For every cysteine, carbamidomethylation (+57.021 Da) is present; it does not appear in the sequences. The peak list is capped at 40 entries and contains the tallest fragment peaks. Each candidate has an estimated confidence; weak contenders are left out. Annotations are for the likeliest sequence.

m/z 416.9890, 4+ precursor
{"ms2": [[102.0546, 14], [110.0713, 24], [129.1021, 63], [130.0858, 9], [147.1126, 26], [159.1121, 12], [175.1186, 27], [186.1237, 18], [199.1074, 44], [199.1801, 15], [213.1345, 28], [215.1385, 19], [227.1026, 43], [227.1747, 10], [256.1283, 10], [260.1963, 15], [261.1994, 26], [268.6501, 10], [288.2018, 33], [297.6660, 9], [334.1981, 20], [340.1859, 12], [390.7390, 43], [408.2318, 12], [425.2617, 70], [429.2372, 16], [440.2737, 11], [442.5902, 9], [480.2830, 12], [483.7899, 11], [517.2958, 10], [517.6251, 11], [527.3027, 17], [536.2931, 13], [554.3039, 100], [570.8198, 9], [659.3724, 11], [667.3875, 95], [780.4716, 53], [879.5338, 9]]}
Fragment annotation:
175.1186 → y(1)
288.2018 → y(2)
425.2617 → y(3)
213.1345 → y(3)^2+
554.3039 → y(4)
667.3875 → y(5)
334.1981 → y(5)^2+
780.4716 → y(6)
390.7390 → y(6)^2+
879.5338 → y(7)
440.2737 → y(7)^2+
483.7899 → y(8)^2+
527.3027 → y(9)^2+
570.8198 → y(10)^2+
442.5902 → y(12)^3+
480.2830 → y(13)^3+
227.1026 → b(2)
340.1859 → b(3)
408.2318 → y(3)-NH3
536.2931 → y(4)-H2O
268.6501 → y(4)-H2O^2+
297.6660 → b(6)-H2O^2+
199.1074 → a(2)
186.1237 → int. GK
199.1801 → int. LL-CO
227.1747 → int. LL
102.0546 → imm(E)
110.0713 → imm(H)
Assignment: PELGKSSSVLLEHLR, near certain
Modified residues: none; Theoretical neutral mass: 1663.9257 Da; Share of listed intensity explained: 77%; Cleavages seen: 12 of 14; Observed mass: 1663.927 Da; Peptide ends: one end was not made by the enzyme; Stretches of unproven order: P1-E2, G4-K5

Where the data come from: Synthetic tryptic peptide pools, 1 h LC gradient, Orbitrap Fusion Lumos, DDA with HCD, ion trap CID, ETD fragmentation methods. The sample: run type: standard; material: synthetic tryptic peptide pool. Fragmentation mode: HCD. Sample: chemically synthesised peptides.